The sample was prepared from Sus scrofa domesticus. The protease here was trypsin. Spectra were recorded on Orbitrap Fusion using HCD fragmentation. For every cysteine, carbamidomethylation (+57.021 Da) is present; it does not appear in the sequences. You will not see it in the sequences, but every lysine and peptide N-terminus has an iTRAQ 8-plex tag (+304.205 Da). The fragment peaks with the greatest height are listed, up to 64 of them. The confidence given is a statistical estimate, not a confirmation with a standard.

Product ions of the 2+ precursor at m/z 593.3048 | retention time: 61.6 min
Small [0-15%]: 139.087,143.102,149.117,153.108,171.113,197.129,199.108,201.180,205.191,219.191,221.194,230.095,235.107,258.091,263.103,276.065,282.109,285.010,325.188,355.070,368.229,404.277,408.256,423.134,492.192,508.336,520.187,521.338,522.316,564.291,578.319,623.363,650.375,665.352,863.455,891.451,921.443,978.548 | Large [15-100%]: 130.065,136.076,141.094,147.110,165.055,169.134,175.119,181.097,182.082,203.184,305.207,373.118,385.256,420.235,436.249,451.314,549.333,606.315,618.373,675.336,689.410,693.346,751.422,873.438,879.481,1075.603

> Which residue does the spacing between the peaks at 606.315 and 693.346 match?
Spacing 87.031 -> serine (S), residue mass 87.032.

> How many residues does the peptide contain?
The peptide has 7 residues.

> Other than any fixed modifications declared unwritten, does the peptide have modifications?
None to report.

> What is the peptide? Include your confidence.
DWSPTLY
Confidence in the match: 95%
Also possible: none in contention

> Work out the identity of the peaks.
420.235 = b1; 693.346 = b3; 136.076 = Y immonium; 675.336 = b3-H2O; 182.082 = y1; 873.438 = b5-H2O; 606.315 = b2; 578.319 = a2; 665.352 = a3; 891.451 = b5; 863.455 = a5

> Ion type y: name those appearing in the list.
y1.

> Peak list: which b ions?
b1, b2, b3 and b5.